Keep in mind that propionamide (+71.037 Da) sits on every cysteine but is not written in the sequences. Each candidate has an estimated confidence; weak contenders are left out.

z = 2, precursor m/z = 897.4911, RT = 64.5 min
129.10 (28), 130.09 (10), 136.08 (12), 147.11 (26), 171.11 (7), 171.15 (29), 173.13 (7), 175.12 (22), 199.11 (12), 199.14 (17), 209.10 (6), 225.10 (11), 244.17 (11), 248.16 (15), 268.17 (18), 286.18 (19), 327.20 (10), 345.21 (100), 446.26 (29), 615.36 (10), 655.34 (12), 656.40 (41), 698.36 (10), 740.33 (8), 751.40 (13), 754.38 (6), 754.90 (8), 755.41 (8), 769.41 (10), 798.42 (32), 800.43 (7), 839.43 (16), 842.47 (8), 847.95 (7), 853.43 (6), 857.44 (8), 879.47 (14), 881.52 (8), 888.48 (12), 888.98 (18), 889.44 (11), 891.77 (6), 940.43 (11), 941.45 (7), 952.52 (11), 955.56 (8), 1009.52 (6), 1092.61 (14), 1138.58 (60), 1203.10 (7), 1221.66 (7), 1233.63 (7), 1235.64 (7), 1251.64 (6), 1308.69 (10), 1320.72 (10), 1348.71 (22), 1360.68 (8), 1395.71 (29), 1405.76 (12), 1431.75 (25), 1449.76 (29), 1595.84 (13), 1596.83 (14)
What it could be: no peptide assigned

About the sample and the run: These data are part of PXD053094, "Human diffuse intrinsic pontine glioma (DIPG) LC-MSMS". The sample was taken from Homo sapiens. Experimental condition: material: anti-Flag immunoprecipitate from whole-cell lysate; extract: Flag affinity pull-down, SDS-PAGE gel bands. The proteins underwent trypsin digestion. The instrument was Q Exactive HF, and the fragmentation method was HCD.